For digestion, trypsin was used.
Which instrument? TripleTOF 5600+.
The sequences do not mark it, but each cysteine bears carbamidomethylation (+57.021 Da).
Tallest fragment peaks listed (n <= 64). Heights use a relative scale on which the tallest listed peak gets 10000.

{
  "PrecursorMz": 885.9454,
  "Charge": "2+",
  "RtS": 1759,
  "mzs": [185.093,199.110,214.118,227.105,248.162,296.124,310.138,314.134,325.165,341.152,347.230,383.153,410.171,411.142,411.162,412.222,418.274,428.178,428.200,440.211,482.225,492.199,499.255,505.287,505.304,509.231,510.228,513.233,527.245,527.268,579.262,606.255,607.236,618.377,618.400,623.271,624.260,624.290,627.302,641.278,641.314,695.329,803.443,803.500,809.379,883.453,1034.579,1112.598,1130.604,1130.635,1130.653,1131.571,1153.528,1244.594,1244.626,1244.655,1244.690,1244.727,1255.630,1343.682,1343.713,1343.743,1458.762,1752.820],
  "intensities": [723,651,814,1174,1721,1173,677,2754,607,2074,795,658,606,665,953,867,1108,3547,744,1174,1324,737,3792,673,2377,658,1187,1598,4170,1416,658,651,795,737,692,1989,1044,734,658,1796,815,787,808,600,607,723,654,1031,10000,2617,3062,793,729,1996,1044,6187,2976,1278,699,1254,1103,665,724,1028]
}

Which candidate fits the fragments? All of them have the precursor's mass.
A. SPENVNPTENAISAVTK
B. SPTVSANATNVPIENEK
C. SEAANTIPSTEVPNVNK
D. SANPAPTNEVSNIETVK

A fits best. Matched fragment ions of the b and y series: 14 for A, 1 for B, 0 for C and 1 for D.

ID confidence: firm
Fragment assignments:
m/z 248.162: y2
m/z 347.230: y3
m/z 418.274: y4
m/z 505.304: y5
m/z 618.377: y6
m/z 1130.604: y11
m/z 1244.655: y12
m/z 1343.713: y13
m/z 185.093: b2
m/z 314.134: b3
m/z 428.178: b4
m/z 527.245: b5
m/z 641.278: b6
m/z 1153.528: b11
m/z 1112.598: y11-H2O
m/z 296.124: b3-H2O
m/z 410.171: b4-H2O
m/z 509.231: b5-H2O
m/z 510.228: b5-NH3
m/z 623.271: b6-H2O
m/z 624.260: b6-NH3
m/z 499.255: a5
m/z 199.110: int. PT
m/z 214.118: int. NV
m/z 227.105: int. PE
m/z 412.222: int. VNPT
m/z 440.211: int. PENV
m/z 513.233: int. PTENA